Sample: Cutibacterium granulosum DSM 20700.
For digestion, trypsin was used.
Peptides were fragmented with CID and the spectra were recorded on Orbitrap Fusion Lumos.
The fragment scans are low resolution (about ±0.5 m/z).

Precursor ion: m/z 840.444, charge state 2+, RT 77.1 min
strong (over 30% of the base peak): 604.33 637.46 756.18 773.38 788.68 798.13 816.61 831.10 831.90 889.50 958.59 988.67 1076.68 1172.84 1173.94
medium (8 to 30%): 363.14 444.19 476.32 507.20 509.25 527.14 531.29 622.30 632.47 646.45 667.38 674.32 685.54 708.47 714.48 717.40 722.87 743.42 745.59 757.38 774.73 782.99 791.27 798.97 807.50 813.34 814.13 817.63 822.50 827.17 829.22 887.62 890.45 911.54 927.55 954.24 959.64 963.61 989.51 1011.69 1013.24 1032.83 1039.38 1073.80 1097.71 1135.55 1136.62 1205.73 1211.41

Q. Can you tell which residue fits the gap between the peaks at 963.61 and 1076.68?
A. Measured gap 113.07 versus residue mass 113.08: a match to leucine or isoleucine (L/I).

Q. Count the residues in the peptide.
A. Residue count: 16.

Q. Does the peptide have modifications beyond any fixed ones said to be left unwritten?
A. No modifications to list.

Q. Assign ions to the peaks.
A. [(889.50, "y8"), (604.33, "y5"), (831.10, "parent-H2O^2"), (788.68, "y7"), (1076.68, "b11"), (773.38, "b8-H2O"), (988.67, "y9"), (717.40, "y6"), (963.61, "b10"), (791.27, "b8 or y15^2"), (1135.55, "y10"), (890.45, "y8 13C"), (674.32, "b7-H2O"), (476.32, "y4"), (1136.62, "y10 13C"), (363.14, "y3"), (989.51, "y9 13C")]

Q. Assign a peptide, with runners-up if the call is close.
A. VAGTSEFVTALQLDTK
Confidence: 99%

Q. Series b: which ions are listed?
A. b10 and b11.

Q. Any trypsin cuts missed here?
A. No, none.